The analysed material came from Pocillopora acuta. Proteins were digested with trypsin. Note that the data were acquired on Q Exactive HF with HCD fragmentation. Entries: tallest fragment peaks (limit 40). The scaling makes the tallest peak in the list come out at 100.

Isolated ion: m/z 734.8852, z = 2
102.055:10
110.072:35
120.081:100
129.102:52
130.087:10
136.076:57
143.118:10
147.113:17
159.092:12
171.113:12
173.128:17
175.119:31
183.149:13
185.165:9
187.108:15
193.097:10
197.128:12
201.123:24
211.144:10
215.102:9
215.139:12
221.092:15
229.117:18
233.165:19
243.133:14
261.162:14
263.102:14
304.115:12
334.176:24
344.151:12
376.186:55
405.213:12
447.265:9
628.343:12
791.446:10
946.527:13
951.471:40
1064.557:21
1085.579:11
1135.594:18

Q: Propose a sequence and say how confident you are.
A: GYLAIC(+57.02)EVAVFAR, probability 0.99

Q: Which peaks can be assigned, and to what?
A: 175.12 y1 +R, 791.45 y7, 951.47 y8 +C(+57.02), 1064.56 y9 +I, 1135.59 y10 +A, 221.09 b2 +GY, 334.18 b3 +L, 405.21 b4 +A, 193.10 a2, 143.12 internal-VA-CO, 171.11 internal-VA, 201.12 internal-EV-CO, 229.12 internal-EV, 102.06 immonium E, 120.08 immonium F, 136.08 immonium Y

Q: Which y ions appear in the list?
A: y1, y7, y8, y9 and y10.

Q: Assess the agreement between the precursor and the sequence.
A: The computed m/z is 734.8845; the error is therefore +1.0 ppm.